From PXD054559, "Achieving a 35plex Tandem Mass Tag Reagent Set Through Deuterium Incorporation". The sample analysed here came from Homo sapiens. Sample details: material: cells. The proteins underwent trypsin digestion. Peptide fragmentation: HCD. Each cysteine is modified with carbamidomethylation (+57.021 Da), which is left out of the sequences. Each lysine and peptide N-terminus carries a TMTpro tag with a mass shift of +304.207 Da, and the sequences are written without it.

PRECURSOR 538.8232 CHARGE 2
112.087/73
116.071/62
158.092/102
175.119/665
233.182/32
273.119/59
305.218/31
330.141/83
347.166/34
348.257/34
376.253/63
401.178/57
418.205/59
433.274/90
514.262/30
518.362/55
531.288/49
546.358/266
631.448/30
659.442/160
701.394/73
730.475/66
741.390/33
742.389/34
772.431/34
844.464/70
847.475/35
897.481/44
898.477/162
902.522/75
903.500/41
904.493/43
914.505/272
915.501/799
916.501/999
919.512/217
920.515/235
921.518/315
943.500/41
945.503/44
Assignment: AGLLAGDR
Estimated confidence: 99%
Monoisotopic mass: 1075.6310 Da
Matched intensity: 37%
Bond coverage: 6 of 7
Protein match: Na(+)/H(+) exchange regulatory cofactor NHE-RF1 (NHERF1, O14745)
Position in protein: 51-58
Measured neutral mass: 1075.632 Da
Labelled peaks: immonium R-NH3 112.09 | y1-NH3 158.09 | y1 175.12 | y2-NH3 273.12 | y3-NH3 330.14 | y3 347.17 | a1 348.26 | b1 376.25 | y4-NH3 401.18 | y4 418.21 | b2 433.27 | y5-NH3 514.26 | a3 518.36 | y5 531.29 | b3 546.36 | a4 631.45 | b4 659.44 | y7 701.39 | b5 730.48 | b7 902.52